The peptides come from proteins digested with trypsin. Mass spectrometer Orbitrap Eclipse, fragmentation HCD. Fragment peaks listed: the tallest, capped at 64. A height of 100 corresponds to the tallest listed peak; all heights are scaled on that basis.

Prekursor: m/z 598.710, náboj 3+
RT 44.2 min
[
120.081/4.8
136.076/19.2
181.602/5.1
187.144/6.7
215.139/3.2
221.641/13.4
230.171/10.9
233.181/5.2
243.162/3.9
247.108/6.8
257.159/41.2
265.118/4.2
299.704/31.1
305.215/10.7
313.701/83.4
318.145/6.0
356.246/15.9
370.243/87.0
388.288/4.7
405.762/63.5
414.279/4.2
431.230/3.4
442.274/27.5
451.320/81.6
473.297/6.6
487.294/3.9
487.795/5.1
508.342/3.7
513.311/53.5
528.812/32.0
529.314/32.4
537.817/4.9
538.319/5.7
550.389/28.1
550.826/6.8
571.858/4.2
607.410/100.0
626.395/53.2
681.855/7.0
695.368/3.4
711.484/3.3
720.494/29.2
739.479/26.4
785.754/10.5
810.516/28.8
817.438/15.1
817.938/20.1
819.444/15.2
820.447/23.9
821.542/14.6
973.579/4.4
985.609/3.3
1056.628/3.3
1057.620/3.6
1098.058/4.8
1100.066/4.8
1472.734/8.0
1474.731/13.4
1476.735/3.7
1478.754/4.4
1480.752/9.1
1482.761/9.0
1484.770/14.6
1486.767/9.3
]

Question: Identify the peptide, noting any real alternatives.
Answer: [TMTpro]-HALLAYTLGVK[TMTpro]
Est. probability: 99%

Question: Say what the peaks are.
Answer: 136.08 [imm Y], 187.14 [internal TL-CO], 215.14 [internal TL], 221.64 [b1 2+], 247.11 [internal YT-H2O], 257.16 [b2 2+], 265.12 [internal YT], 305.22 [whole tag], 313.70 [b3 2+], 370.24 [b4 2+], 405.76 [b5 2+], 414.28 [a1], 442.27 [b1], 451.32 [y1], 487.29 [b6 2+], 513.31 [b2], 528.81 [b7-H2O 2+], 529.31 [b7-H2O 2+ M+1], 537.82 [b7 2+], 538.32 [b7 2+ M+1], 550.39 [y2], 607.41 [y3], 626.40 [b3], 711.48 [a4], 720.49 [y4], 739.48 [b4], 810.52 [b5], 821.54 [y5], 973.58 [b6]

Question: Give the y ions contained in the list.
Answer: y1, y2, y3, y4 and y5.